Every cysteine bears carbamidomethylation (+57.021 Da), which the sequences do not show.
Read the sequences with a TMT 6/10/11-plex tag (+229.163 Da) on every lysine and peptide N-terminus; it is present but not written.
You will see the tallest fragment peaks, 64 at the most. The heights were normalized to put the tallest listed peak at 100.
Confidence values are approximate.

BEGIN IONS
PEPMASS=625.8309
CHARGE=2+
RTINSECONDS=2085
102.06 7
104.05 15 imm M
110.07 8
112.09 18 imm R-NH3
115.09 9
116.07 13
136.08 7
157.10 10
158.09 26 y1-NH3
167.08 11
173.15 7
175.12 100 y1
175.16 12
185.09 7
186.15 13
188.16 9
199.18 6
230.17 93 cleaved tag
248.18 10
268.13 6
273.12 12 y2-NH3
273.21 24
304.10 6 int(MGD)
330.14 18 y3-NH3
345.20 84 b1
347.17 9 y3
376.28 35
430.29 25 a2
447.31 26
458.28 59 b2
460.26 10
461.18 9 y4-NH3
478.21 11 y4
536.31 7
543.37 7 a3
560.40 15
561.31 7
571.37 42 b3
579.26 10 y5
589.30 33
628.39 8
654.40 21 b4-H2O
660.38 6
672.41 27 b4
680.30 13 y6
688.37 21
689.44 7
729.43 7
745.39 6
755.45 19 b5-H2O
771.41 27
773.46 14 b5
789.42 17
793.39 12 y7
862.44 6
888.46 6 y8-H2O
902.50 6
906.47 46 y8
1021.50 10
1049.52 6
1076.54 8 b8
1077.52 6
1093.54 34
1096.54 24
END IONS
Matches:
  DLLTTMGDR (prob. 99%)
Elemental formula: C49[13C]4H92N13[15N]O18S; Monoisotopic mass: 1249.6539 Da; Precursor mass error: -5.3 ppm; Intensity explained: 60%; Backbone bonds with an ion: 7 of 8; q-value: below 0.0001; From protein: Uncharacterized protein isoform X1 (myl9a, A0AC58IJP4); Protein positions: 126-134; Protein's organism: Danio rerio
Probably co-isolated: TEEVTIPSTELAK [z=3] - 376.28 [y1], 447.31 [y2], 460.26 [b2], 560.40 [y3], 589.30 [b3], 688.37 [b4], 689.44 [y4], 789.42 [b5], 902.50 [b6]

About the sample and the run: Sample species: Danio rerio. Zebrafish were exposed for 21 days to the aromatase inhibitor fadrozole at 0, 0.1, 1 and 10 µg/L in a fish short-term reproduction assay to link aromatase inhibition with reproductive effects. Liver and gonad proteomes of each sex were quantified by TMT-6plex, with the dose groups and replicates pooled into one multiplexed run per tissue. Tissue homogenized in urea/thiourea/CHAPS/TEAB; TCEP reduction, iodoacetamide alkylation, overnight trypsin digestion; TMT-6plex labelling and pooling; nanoLC gradient 5–95% acetonitrile, data-dependent acquisition on Q Exactive. Experimental condition: material: testis; time: 21 days exposure. Digestion protease: trypsin. For these measurements the instrument was Q Exactive.